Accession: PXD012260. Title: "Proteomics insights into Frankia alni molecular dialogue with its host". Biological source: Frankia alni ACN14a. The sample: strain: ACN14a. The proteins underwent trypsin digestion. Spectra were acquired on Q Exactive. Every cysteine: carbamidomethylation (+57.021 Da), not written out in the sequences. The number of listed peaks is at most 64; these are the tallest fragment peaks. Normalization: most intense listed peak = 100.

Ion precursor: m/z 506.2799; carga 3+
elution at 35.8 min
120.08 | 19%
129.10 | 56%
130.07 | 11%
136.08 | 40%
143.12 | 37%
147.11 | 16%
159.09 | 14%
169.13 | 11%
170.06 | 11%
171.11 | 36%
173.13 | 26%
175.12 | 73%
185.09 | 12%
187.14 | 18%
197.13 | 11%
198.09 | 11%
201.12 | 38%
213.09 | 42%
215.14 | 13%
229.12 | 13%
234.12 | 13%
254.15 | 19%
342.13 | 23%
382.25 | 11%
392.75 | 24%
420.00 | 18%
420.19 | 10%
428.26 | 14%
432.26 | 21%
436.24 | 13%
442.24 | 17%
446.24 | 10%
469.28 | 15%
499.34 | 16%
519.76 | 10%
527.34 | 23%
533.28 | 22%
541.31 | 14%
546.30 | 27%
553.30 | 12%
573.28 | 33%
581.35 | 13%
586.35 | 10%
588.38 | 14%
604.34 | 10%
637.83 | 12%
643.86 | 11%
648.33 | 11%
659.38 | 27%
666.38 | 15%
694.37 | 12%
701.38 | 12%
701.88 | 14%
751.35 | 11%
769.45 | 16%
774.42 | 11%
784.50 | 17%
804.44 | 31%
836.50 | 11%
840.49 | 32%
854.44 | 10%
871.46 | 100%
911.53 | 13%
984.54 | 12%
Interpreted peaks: {"173.13": "a2", "175.12": "y1", "201.12": "b2", "420.19": "internal SGM[+15.9949]K", "432.26": "y4", "436.24": "y8 2+", "446.24": "internal GM[+15.9949]KI", "469.28": "b5-CH4SO", "533.28": "b5", "546.30": "y5", "659.38": "y6", "854.44": "y8-NH3", "871.46": "y8", "984.54": "y9"}
Possible peptides:
* LSGM[+15.9949]KIPDLNSGLR (confidence 0.90)
PTMs: oxidation on M4
Molecular formula: C64H113N19O21S
Monoisotopic mass: 1515.8079 Da
Precursor mass error: +6.6 ppm
Intensity explained: 31%
Bonds covered: 7 of 13
Species: Frankia alni
Observed mass: 1515.818 Da
Stretches of unproven order: L1-S2, G3-K5, P7-D8, S11-L13